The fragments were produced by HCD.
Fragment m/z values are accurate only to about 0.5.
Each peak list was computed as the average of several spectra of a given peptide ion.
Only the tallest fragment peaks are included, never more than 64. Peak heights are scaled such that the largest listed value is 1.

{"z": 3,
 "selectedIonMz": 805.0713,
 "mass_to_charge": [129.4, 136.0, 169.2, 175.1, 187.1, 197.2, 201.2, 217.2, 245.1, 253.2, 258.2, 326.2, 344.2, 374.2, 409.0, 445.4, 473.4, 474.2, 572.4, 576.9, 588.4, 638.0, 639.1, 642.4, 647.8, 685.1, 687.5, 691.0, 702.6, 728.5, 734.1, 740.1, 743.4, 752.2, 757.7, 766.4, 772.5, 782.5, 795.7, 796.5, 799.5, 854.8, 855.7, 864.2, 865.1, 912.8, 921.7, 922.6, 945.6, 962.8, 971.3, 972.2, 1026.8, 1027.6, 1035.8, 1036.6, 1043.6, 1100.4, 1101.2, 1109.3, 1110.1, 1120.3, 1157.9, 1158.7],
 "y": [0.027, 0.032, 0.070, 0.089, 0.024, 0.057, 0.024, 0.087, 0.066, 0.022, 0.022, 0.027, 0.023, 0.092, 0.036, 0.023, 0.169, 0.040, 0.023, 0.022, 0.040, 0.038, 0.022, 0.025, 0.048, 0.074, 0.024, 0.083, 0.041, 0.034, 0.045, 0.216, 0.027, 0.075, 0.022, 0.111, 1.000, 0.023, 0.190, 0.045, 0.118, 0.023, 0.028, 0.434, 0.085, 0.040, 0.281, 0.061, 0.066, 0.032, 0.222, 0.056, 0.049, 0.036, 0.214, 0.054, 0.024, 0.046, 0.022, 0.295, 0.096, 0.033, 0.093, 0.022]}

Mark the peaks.
y1 +R (175.1), y8 (945.6), y11 2+ +TLD (638.0), y12 2+ +E (702.6), y13 2+ +V (752.2), y14 2+ +S (795.7), y15 2+ +H (864.2), y16 2+ +D (921.7), y17 2+ +V (971.3), y18 2+ +E (1035.8), y18 3+ (691.0), y19 2+ +F (1109.3), y19 3+ (740.1), y20 2+ +P (1157.9), y20 3+ (772.5), b2 +VP (197.2), b3 +F (344.2), b4 +E (473.4), b5 +V (572.4), b6 +D (687.5), b20 2+ (1120.3), y6-NH3 (728.5), y9-NH3 (1043.6), b3-H2O (326.2), a2 (169.2), y20-H2O 3+ or y20-NH3 3+ (766.4), b4 isotope (474.2)

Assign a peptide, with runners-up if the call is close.
VPFEVDHSVETLDEATEALRR [firm]